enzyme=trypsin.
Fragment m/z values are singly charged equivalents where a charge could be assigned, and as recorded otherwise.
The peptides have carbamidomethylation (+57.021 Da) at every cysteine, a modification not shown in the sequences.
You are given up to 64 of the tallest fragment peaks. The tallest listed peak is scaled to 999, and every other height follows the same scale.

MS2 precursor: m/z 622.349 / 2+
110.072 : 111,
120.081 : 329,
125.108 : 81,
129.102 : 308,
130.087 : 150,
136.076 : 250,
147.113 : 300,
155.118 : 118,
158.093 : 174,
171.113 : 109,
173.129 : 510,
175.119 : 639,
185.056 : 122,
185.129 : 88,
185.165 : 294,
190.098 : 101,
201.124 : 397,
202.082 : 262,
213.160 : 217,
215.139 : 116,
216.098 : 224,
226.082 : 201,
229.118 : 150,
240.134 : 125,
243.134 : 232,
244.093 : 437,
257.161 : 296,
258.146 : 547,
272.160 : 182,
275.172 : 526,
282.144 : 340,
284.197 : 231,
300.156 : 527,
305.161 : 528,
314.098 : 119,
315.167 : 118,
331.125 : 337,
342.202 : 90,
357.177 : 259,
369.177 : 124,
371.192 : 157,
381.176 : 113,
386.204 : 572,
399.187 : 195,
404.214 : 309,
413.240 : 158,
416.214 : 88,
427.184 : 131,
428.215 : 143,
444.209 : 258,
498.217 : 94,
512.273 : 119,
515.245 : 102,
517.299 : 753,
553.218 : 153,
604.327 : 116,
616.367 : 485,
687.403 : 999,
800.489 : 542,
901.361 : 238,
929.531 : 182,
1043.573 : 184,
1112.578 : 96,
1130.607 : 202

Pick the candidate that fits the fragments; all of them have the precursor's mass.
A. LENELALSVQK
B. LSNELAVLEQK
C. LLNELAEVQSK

B, sequence LSNELAVLEQK.

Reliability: 85%
Could also be: LSNEIAVLEQK (10%)
Peak annotations, taking the likeliest candidate: y1-H2O+ = 129.10 | y1-NH3+ = 130.09 | y1+ = 147.11 | int. AV = 171.11 | a2+ = 173.13 | int. LA = 185.13 | int. VL-CO = 185.17 | b2+ = 201.12 | int. SN = 202.08 | int. VL = 213.16 | int. EL-CO = 215.14 | int. NE-CO = 216.10 | int. NE-H2O = 226.08 | int. EL = 243.13 | int. NE = 244.09 | y2-H2O+ = 257.16 | y2-NH3+ = 258.15 | y2+ = 275.17 | int. LAV = 284.20 | b3+ = 315.17 | int. SNE = 331.13 | int. VLE = 342.20 | int. NEL = 357.18 | int. LEQ = 371.19 | y3-H2O+ = 386.20 | y3+ = 404.21 | int. ELAV = 413.24 | a4+ = 416.21 | b4-NH3+ = 427.18 | int. NELA = 428.22 | b4+ = 444.21 | y4+ = 517.30 | y5+ = 616.37 | y6+ = 687.40 | y7+ = 800.49 | y8+ = 929.53 | y9+ = 1043.57 | y10+ = 1130.61